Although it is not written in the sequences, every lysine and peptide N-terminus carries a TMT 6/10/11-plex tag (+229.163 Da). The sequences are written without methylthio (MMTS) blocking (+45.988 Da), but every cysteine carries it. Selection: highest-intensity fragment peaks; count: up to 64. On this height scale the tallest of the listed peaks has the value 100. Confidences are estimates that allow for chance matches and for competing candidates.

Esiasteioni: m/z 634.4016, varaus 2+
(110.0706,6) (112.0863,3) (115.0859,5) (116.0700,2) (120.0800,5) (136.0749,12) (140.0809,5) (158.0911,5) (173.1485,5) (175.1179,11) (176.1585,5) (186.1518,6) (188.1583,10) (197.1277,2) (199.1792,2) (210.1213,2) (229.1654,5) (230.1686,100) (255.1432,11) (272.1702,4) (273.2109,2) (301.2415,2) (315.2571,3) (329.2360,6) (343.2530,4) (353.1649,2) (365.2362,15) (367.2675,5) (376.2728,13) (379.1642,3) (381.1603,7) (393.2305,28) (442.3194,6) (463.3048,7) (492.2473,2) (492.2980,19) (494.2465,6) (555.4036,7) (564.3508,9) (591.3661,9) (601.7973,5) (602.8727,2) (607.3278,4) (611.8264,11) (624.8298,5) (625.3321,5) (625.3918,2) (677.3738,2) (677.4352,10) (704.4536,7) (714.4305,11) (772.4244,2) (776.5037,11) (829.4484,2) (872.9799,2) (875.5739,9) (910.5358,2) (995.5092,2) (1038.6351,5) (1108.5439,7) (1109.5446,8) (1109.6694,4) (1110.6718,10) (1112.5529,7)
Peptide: YVVLTSK
ID confidence: 0.99
Alternative assignments: -
Elemental formula: C54[13C]8H104N10[15N]2O15
Precursor error: -5.3 ppm
Intensity explained: 51%
Bond coverage: 6 of 6
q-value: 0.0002
Protein's organism: Rattus norvegicus
Fragment matches: 136.07 -> imm. Y, 230.17 -> whole tag, 365.24 -> a1+, 376.27 -> y1+, 393.23 -> b1+, 463.30 -> y2+, 492.30 -> b2+, 564.35 -> y3+, 591.37 -> b3+, 625.39 -> parent-H2O++, 677.44 -> y4+, 704.45 -> b4+, 776.50 -> y5+, 875.57 -> y6+

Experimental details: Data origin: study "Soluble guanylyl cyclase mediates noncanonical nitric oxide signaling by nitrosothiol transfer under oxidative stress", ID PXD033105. Organisms in this study: Mus musculus and Rattus norvegicus. Enzyme used for proteolysis: trypsin. The instrument was Q Exactive HF.